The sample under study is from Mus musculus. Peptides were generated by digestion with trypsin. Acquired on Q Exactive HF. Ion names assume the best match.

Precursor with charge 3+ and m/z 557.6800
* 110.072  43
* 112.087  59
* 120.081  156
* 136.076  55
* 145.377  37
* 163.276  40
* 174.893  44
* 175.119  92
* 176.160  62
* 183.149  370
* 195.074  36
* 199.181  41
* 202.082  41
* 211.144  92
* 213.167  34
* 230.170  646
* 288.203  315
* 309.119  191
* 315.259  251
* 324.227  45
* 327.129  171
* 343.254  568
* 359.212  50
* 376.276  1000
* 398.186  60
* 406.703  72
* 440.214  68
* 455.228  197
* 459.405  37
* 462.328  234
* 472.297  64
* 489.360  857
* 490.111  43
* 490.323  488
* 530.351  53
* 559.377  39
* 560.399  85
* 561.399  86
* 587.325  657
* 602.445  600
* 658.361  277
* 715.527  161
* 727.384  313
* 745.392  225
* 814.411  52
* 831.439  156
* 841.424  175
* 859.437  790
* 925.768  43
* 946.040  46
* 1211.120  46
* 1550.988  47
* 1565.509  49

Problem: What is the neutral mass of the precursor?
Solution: First m/z − 1.00728, then × 3: 1670.018 Da.

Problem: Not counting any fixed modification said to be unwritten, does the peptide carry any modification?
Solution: Yes - a TMT 6/10/11-plex tag on the N-terminus and a TMT 6/10/11-plex tag on K11.

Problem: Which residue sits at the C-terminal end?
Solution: K (lysine).

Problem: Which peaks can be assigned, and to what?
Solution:
mz,ion
376.276,y1
489.360,y2
602.445,y3
715.527,y4
343.254,b1
472.297,b2
587.325,b3
658.361,b4
745.392,b5
859.437,b6
727.384,b5-18
841.424,b6-18
315.259,a1
831.439,a6
183.149,internal PL-28
202.082,internal SN
211.144,internal PL
324.227,internal PLL
230.170,tag ion

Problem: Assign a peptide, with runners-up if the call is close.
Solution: (tmt)-IEDASNPLLLK(tmt)
Certainty: 90%

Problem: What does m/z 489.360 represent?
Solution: The ion y2 accounts for m/z 489.360: the last 2 residues (LK), charge 1+.